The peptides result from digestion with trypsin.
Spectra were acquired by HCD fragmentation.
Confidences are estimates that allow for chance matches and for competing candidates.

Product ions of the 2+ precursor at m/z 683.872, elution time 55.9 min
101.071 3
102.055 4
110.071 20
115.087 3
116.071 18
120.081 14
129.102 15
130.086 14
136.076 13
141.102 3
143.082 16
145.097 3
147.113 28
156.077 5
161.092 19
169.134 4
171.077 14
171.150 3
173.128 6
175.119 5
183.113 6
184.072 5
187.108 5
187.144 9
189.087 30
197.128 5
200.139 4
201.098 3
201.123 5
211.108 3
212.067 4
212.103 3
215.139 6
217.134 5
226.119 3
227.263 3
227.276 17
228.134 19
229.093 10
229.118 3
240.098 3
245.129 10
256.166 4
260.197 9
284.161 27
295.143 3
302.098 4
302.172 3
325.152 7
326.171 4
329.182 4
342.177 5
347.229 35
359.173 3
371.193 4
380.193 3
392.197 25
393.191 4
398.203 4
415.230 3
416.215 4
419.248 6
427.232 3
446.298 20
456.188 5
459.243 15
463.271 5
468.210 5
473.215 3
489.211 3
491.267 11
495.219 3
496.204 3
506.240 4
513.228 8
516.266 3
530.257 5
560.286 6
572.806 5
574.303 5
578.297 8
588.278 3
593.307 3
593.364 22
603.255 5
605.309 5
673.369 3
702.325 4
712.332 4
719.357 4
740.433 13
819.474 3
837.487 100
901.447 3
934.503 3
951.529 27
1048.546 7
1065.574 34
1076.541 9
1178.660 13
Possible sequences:
  STLNNPFFVSLK, probability 99%
Chemical formula: C64H99N15O18
Monoisotopic mass: 1365.7293 Da
Bonds covered: 10 of 11
Measured neutral mass: 1365.729 Da
Specificity: one end was not made by the enzyme
What each peak is: 120.081 immonium F, 129.102 y1-H2O, 130.086 y1-NH3, 147.113 y1, 161.092 a2, 171.077 b2-H2O, 173.128 int. SL-CO, 183.113 int. SL-H2O, 187.108 int. VS, 187.144 int. TL-CO, 189.087 b2, 197.128 int. TL-H2O, 200.139 int. LN-CO, 201.098 int. NN-CO, 201.123 int. SL, 212.103 int. NP, 215.139 int. TL, 217.134 int. PF-CO, 228.134 int. LN, 229.093 int. NN, 245.129 int. PF, 260.197 y2, 284.161 b3-H2O, 295.143 int. FF, 302.172 b3, 329.182 int. TLN, 342.177 int. LNN, 347.229 y3, 359.173 int. NPF, 392.197 int. PFF, 398.203 b4-H2O, 416.215 b4, 419.248 y7++, 446.298 y4, 473.215 int. NNPF, 491.267 int. PFFV, 506.240 int. NPFF, 513.228 b5-NH3, 530.257 b5, 578.297 int. PFFVS, 593.364 y5, 740.433 y6, 819.474 y7-H2O, 837.487 y7, 934.503 y8-NH3, 951.529 y8, 1048.546 y9-NH3, 1065.574 y9, 1178.660 y10